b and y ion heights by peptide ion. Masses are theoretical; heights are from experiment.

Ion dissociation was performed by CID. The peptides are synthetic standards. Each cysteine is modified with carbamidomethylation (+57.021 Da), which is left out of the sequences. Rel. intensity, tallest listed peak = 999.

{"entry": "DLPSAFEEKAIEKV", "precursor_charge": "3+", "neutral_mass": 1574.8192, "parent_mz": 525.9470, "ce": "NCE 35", "x": [188.116,229.118,246.181,280.176,326.171,344.224,375.224,413.203,473.266,484.240,488.308,509.248,544.767,546.800,559.345,582.319,601.309,625.835,631.309,674.361,687.440,729.877,730.903,760.351,816.483,889.394,945.525,1017.489,1088.526,1330.652], "intensity": [1,204,2,15,5,2,3,7,4,5,10,12,3,12,5,18,4,144,2,999,3,14,15,2,1,1,1,1,1,1], "ann": ["y3^2","b2","y2","y5^2","b3","y6^2","y3","b4","y8^2","b5","y4","b9^2","b10^2","y9^2","y5","y10^2","b11^2","y11^2","b6","y12^2","y6","b13^2","y13^2","b7","y7","b8","y8","b9","b10","b12"]}

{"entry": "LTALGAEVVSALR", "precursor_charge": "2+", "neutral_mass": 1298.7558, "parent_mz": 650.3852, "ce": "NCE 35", "x": [215.139,286.176,288.203,359.240,387.229,399.260,446.272,451.259,456.282,507.801,527.319,543.319,545.341,593.843,644.409,656.361,755.430,773.452,844.489,854.498,901.510,941.530,1012.567,1014.594,1085.631,1125.651,1186.679], "intensity": [27,91,81,268,1,183,589,3,77,39,127,202,431,36,303,10,214,396,278,272,999,147,51,176,151,70,9], "ann": ["b2","b3","y2","y3","y7^2","b4","y4","y9^2","b5","y10^2","b6","y11^2","y5","y12^2","y6","b7","b8","y7","y8","b9","y9","b10","b11","y10","y11","b12","y12"]}

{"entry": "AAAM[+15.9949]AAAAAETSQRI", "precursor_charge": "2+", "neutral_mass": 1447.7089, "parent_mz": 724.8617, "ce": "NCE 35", "x": [288.203,361.154,416.262,432.191,503.228,503.294,509.270,574.265,604.341,618.306,645.302,653.825,659.314,689.343,716.340,733.384,804.421,845.382,875.458,946.430,946.495,1017.532,1033.462,1088.569,1161.521,1306.642], "intensity": [52,34,66,54,331,331,2,167,203,40,260,79,999,14,180,205,344,150,293,352,352,115,37,61,52,1], "ann": ["y2","b4","y3","b5","b6","y4","y10^2","b7","y5","y12^2","b8","y13^2","b14^2","y14^2","b9","y6","y7","b10","y8","b11","y9","y10","b12","y11","b13","y13"]}

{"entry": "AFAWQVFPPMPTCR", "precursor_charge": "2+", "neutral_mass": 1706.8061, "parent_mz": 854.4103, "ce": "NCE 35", "x": [290.150,335.150,436.197,476.229,533.250,604.288,664.291,703.356,709.839,745.358,761.343,850.425,858.396,947.477,1005.464,1044.530,1104.533,1175.571,1232.591,1272.623,1373.671,1418.671,1489.708,1533.702], "intensity": [17,19,10,77,753,99,112,558,198,45,283,1,177,103,999,22,262,657,162,7,20,11,14,31], "ann": ["b3","y2","y3","b4","y4","b5","y5","b6","y11^2","y12^2","y6","b7","y7","b8","y8","b9","y9","b10","y10","b11","b12","y11","y12","b13"]}

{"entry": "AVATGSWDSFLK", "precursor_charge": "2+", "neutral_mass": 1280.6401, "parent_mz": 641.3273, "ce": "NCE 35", "x": [242.150,260.197,343.198,398.205,400.219,407.265,470.232,487.251,494.297,520.756,556.275,605.809,609.324,673.330,788.357,795.404,875.389,882.436,939.457,1022.458,1040.505,1111.542,1135.542,1210.610], "intensity": [102,28,150,4,37,55,19,54,104,107,999,41,137,31,63,238,27,225,548,46,402,541,87,1], "ann": ["b3","y2","b4","y6^2","b5","y3","y8^2","b6","y4","y9^2","y10^2","y11^2","y5","b7","b8","y6","b9","y7","y8","b10","y9","y10","b11","y11"]}